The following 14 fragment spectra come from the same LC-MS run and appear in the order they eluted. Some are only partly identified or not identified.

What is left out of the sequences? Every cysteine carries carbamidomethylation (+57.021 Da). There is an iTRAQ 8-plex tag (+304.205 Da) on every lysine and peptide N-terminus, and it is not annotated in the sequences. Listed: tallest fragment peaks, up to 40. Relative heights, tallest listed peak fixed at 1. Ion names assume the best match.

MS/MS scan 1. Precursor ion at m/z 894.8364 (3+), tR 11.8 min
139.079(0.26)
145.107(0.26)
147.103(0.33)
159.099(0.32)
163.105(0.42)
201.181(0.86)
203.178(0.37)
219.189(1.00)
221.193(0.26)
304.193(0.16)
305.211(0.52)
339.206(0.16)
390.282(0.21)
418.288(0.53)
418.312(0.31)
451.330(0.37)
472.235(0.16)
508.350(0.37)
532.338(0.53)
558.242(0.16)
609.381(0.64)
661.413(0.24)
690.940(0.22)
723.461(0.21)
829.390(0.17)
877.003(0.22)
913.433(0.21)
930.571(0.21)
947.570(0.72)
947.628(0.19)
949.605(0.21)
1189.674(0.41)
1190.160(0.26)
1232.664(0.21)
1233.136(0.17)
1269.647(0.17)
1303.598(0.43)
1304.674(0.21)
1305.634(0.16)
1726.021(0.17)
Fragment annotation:
m/z 305.21: intact tag
m/z 508.35: y2
m/z 532.34: b2
m/z 609.38: y3
m/z 877.00: y10++
m/z 930.57: y6-NH3
m/z 947.57: y6
m/z 1303.60: b9
ID: INEGPDEEDKPQITGK
Confidence in the match: highly likely, 90%
Elemental formula: C95[13C]21H192N29[15N]3O39; Calculated mass: 2681.4640 Da; Neutral mass: 2681.487 Da

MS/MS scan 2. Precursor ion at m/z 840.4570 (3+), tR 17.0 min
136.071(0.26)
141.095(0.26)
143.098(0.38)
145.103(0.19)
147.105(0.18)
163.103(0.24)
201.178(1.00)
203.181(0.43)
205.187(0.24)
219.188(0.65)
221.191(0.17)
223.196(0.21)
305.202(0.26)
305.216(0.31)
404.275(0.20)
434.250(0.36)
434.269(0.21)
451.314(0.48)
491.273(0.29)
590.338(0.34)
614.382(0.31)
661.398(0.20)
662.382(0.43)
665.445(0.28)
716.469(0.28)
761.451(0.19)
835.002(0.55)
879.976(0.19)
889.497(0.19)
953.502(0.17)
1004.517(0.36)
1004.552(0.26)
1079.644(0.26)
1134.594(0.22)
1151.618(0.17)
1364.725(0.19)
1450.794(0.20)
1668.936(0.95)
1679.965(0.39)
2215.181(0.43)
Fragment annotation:
m/z 305.22: intact tag
m/z 434.25: b1
m/z 451.31: y1
m/z 614.38: y2
m/z 761.45: y3
m/z 953.50: b10++
m/z 1004.55: y5
ID: EVEKEEYNEFYK
Confidence in the match: highly likely, 90%
Elemental formula: C94[13C]21H175N24[15N]3O35; Calculated mass: 2518.3359 Da; Neutral mass: 2518.349 Da

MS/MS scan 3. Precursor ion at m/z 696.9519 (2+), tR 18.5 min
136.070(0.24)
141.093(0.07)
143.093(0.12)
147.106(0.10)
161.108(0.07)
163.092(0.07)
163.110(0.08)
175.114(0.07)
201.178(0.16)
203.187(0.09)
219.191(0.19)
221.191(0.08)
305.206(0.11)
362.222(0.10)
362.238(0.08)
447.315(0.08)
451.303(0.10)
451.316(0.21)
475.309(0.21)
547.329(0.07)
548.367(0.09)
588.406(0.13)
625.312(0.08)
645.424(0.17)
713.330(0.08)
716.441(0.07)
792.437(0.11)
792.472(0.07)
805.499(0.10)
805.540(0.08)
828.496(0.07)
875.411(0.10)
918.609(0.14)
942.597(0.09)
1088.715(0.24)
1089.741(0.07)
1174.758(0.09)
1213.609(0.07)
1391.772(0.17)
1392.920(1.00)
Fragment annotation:
m/z 362.24: b1
m/z 447.32: a2
m/z 451.32: y1
m/z 475.31: b2
m/z 588.41: b3
m/z 645.42: b4
m/z 805.50: y5
m/z 918.61: y6
m/z 942.60: b7
ID: GLLGPSLK
Confidence in the match: more likely than not, 65%
Alternative assignments: anything else (less likely, 35%)
Neutral mass: 1391.889 Da

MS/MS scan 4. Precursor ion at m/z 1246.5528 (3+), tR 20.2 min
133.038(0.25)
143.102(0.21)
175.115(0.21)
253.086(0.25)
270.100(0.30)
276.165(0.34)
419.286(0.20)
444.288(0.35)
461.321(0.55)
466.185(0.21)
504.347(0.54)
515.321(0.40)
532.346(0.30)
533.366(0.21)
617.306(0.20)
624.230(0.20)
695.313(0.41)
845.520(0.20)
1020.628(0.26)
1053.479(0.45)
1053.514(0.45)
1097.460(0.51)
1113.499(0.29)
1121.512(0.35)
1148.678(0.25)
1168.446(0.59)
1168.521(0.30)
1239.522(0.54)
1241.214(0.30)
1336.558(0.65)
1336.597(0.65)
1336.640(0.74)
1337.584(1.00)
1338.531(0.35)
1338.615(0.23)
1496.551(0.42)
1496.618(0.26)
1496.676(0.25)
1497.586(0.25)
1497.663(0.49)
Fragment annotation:
m/z 276.17: y2
m/z 461.32: b1
m/z 466.19: internal-HCPA
m/z 504.35: a2
m/z 515.32: b2-NH3
m/z 532.35: b2
m/z 617.31: internal-PPFFQ
m/z 1121.51: b16++
m/z 1168.45: y9
m/z 1239.52: y10
m/z 1336.56: y11
m/z 1497.59: y24-H2O++
ID: RAPPFFQCTCGDTFDHCPAACNQCVCTR
Confidence in the match: highly likely, 90%
Elemental formula: C147[13C]7H233N48[15N]O48S6; Calculated mass: 3736.5827 Da; Neutral mass: 3736.637 Da

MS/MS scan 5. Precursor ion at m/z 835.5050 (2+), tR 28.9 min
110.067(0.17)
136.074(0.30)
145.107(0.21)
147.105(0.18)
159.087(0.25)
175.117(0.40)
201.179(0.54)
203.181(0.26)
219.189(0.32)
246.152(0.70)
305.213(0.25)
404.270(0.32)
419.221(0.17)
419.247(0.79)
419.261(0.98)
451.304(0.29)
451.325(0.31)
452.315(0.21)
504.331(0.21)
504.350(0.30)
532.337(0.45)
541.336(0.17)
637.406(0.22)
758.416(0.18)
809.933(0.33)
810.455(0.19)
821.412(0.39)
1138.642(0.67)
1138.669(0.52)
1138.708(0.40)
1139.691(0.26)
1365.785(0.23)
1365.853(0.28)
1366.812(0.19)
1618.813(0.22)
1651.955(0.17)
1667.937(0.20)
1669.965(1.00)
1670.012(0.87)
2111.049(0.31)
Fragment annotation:
m/z 175.12: y1
m/z 246.15: y2
m/z 305.21: intact tag
m/z 419.26: b1
m/z 504.35: a2
m/z 532.34: b2
m/z 758.42: y8
m/z 1138.67: y12
ID: NIPVIAAGGIVDAR
Confidence in the match: highly likely, 90%
Elemental formula: C67[13C]7H128N21[15N]O21; Calculated mass: 1668.9830 Da; Neutral mass: 1668.995 Da

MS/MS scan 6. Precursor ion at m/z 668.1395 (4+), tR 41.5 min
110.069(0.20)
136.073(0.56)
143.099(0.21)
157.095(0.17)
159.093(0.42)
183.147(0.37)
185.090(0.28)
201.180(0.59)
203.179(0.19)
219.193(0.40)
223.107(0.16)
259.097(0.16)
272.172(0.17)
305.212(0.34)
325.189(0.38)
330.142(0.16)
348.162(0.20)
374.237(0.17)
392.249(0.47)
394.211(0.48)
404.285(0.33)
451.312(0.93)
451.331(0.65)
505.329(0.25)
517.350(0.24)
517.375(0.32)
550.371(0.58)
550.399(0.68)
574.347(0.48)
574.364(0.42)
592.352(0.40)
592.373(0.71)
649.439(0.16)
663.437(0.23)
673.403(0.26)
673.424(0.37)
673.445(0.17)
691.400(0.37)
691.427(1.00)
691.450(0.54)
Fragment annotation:
m/z 136.07: imm. Y
m/z 305.21: intact tag
m/z 325.19: internal-PIN
m/z 392.25: b1
m/z 451.31: y1
m/z 505.33: b2
m/z 574.35: b3-H2O
m/z 592.35: b3
m/z 663.44: a4
m/z 673.42: b4-H2O
m/z 691.43: b4
ID: SISVPINSIISPSYEEVVK
Confidence in the match: highly likely, 90%
Elemental formula: C107[13C]14H201N27[15N]2O37; Calculated mass: 2668.5149 Da; Neutral mass: 2668.529 Da

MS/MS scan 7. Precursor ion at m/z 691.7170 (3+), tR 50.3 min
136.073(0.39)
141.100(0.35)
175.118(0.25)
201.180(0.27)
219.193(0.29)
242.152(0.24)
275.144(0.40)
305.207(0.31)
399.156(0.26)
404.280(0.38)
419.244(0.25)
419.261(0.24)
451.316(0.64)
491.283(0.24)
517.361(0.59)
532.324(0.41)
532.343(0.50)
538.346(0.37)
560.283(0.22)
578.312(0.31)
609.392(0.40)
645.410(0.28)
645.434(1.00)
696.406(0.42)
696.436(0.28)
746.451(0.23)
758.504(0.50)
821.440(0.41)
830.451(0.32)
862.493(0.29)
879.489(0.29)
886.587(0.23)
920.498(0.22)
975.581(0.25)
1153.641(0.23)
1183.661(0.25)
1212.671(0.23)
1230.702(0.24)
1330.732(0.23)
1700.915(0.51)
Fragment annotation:
m/z 175.12: y1
m/z 404.28: b1
m/z 517.36: b2
m/z 821.44: y7
m/z 920.50: y8
m/z 1153.64: b8
ID: VLPMSSSFVQGFNSLR
Confidence in the match: more likely than not, 70%
Alternative assignments: anything else (less likely, 30%)
Neutral mass: 2072.129 Da

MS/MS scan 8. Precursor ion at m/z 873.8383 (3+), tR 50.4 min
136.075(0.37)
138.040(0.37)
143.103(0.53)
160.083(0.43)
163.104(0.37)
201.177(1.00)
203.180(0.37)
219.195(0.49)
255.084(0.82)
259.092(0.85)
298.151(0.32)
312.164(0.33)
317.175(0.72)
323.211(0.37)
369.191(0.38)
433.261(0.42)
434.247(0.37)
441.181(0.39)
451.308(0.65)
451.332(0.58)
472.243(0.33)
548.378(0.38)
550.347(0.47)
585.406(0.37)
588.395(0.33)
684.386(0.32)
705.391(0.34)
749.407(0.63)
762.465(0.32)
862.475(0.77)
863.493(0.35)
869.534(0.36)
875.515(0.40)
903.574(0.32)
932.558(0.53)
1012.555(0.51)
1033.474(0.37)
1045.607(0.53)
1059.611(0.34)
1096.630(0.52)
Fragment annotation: no assignments
ID: unidentified
Neutral mass: 2618.493 Da

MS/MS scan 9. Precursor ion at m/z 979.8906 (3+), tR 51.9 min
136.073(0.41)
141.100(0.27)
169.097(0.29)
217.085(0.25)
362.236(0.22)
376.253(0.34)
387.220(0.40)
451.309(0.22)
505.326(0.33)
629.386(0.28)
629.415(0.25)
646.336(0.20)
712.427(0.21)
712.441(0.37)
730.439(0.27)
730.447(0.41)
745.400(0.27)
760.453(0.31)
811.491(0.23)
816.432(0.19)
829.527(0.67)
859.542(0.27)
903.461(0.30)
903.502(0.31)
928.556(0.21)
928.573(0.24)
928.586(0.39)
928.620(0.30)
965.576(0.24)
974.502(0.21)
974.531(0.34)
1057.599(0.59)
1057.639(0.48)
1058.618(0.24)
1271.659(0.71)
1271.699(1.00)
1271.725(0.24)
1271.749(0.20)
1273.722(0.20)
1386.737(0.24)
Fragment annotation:
m/z 376.25: b1
m/z 387.22: y4
m/z 816.43: y16++
m/z 965.58: b6
ID: ALLSEFVEIPAENRVPPSTPVPATV
Confidence in the match: about even, 60%
Alternative assignments: anything else (about even, 40%)
Neutral mass: 2936.650 Da
Likely co-fragmented peptide: GGPLTVVEYSELDPSLASAVNQATGR (3+, m/z 979.19): b5 730.44, y7 745.40, y9 903.46, b7 928.57, y10 974.50

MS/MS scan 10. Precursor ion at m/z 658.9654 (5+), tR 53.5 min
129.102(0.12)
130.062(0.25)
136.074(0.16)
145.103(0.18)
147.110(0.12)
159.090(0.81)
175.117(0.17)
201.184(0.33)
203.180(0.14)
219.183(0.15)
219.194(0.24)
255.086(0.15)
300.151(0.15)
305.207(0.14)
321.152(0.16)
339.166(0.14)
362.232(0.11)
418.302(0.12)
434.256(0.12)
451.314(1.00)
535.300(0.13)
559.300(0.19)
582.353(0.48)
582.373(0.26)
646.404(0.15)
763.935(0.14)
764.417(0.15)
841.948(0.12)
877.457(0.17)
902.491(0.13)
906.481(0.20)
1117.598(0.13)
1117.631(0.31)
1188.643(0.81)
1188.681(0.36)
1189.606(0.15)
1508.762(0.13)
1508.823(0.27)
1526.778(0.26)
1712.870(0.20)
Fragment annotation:
m/z 159.09: imm. W
m/z 339.17: internal-PPGS
m/z 451.31: y1
m/z 559.30: b7++
m/z 582.35: y2
m/z 906.48: b14++
m/z 1117.60: b7
m/z 1188.64: b8
m/z 1508.76: b12-H2O
m/z 1526.78: b12
m/z 1712.87: b13
ID: DRMPIAEAPPGSWVLIEGVDASIMK
Confidence in the match: highly likely, 90%
Elemental formula: C133[13C]14H240N36[15N]2O42S2; Calculated mass: 3289.7664 Da; Neutral mass: 3289.791 Da

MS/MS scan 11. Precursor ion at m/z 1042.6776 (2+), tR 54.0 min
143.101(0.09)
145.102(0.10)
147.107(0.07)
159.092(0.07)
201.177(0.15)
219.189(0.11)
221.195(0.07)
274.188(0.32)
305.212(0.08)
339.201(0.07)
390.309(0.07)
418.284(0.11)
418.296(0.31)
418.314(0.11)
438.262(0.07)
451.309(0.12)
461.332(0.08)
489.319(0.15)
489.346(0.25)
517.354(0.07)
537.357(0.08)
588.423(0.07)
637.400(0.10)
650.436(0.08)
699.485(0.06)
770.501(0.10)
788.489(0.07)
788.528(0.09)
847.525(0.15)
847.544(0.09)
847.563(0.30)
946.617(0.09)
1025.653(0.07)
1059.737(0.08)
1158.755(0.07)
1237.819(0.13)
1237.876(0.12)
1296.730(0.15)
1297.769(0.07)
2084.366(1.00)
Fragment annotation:
m/z 159.09: imm. W
m/z 305.21: intact tag
m/z 339.20: internal-PIQ
m/z 390.31: a1
m/z 418.30: b1
m/z 461.33: a2
m/z 637.40: y2
m/z 847.53: y4
m/z 946.62: y5
m/z 1025.65: b7
m/z 1158.76: y7
m/z 1237.82: b9
ID: LAPIQVVIVPIWK
Confidence in the match: almost certain, 99%
Elemental formula: C88[13C]14H170N22[15N]2O21; Calculated mass: 2083.3383 Da; Neutral mass: 2083.341 Da

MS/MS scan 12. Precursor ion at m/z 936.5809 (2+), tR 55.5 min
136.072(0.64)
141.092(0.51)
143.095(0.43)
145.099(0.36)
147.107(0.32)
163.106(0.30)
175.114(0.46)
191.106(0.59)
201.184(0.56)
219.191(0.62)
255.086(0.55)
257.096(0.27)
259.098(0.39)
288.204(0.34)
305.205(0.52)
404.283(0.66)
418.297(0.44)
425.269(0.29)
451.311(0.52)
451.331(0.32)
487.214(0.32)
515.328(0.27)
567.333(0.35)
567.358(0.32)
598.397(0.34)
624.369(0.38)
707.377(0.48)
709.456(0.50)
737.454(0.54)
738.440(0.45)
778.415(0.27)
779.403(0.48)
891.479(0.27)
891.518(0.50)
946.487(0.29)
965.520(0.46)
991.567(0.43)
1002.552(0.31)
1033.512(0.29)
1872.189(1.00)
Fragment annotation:
m/z 404.28: b1
m/z 624.37: b3
m/z 709.46: a4
m/z 737.45: b4
m/z 1872.19: parent
ID: VYGLPTLILFK
Confidence in the match: highly likely, 90%
Elemental formula: C78[13C]14H150N18[15N]2O20; Calculated mass: 1871.1746 Da; Neutral mass: 1871.147 Da

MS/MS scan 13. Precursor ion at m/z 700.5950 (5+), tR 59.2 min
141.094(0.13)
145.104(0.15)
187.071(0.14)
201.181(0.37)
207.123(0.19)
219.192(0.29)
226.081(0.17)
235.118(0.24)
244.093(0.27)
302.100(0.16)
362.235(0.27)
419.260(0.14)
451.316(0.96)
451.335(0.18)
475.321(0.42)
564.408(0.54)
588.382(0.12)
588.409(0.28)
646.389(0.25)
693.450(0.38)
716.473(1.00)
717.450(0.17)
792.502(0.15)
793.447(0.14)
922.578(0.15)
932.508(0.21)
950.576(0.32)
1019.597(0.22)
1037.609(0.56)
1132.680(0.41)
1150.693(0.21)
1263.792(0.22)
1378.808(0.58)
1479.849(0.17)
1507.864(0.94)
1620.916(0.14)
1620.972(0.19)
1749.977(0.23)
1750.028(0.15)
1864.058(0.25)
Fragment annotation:
m/z 187.07: internal-GE
m/z 244.09: internal-EN
m/z 302.10: internal-GED
m/z 362.24: b1
m/z 451.32: y1
m/z 475.32: b2
m/z 564.41: y2
m/z 588.41: b3
m/z 693.45: y3
m/z 716.47: b4
m/z 792.50: y4
m/z 922.58: a6
m/z 932.51: b14++
m/z 950.58: b6
m/z 1019.60: b7-H2O
m/z 1037.61: b7
m/z 1132.68: b8-H2O
m/z 1150.69: b8
m/z 1263.79: b9
m/z 1378.81: b10
m/z 1479.85: a11
m/z 1507.86: b11
m/z 1620.92: b12
m/z 1749.98: b13
ID: GILQPHSLIDELENILGEDQSTVELK
Confidence in the match: almost certain, 99%
Elemental formula: C140[13C]14H256N38[15N]2O51; Calculated mass: 3497.9079 Da; Neutral mass: 3497.939 Da

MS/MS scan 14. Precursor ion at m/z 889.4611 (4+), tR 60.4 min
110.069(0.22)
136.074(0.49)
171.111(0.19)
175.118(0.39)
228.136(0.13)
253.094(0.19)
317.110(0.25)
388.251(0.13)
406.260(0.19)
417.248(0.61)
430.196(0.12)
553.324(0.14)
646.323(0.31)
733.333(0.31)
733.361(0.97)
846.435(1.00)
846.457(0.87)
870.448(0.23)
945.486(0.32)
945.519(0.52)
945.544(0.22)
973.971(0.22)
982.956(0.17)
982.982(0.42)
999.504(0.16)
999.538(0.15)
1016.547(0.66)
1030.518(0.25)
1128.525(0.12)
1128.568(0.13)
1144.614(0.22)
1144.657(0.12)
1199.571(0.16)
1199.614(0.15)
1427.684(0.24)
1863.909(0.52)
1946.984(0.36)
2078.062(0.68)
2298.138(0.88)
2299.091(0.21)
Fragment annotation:
m/z 110.07: imm. H
m/z 136.07: imm. Y
m/z 175.12: y1
m/z 228.14: internal-GLG
m/z 253.09: internal-HD
m/z 317.11: internal-SND
m/z 406.26: b1
m/z 417.25: y3
m/z 430.20: internal-ISND
m/z 553.32: b2
m/z 646.32: y5
m/z 733.36: y6
m/z 846.44: y7
m/z 846.46: y16++
m/z 870.45: b5
m/z 945.49: y8
m/z 973.97: b15-H2O++
m/z 982.98: b15++
m/z 999.50: b6
m/z 1016.55: y9
m/z 1030.52: b16-H2O++
m/z 1128.53: b7
m/z 1144.61: y11
m/z 1199.57: b8
m/z 1427.68: b10
m/z 1863.91: b14
m/z 2078.06: b16
m/z 2298.14: b18
ID: TFSTEEEALDLAHDTIYGLGAAVISNDLER
Confidence in the match: almost certain, 99%
Elemental formula: C148[13C]7H244N39[15N]O55; Calculated mass: 3553.7731 Da; Neutral mass: 3553.815 Da

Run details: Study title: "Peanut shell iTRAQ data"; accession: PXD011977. Origin (species): Arachis hypogaea. Conditions of this sample: run type: fraction series; material: shell; extract: high-pH reversed-phase peptide fraction; itraq channels: mixed treatment conditions. The digesting enzyme was trypsin. The data come from TripleTOF 5600.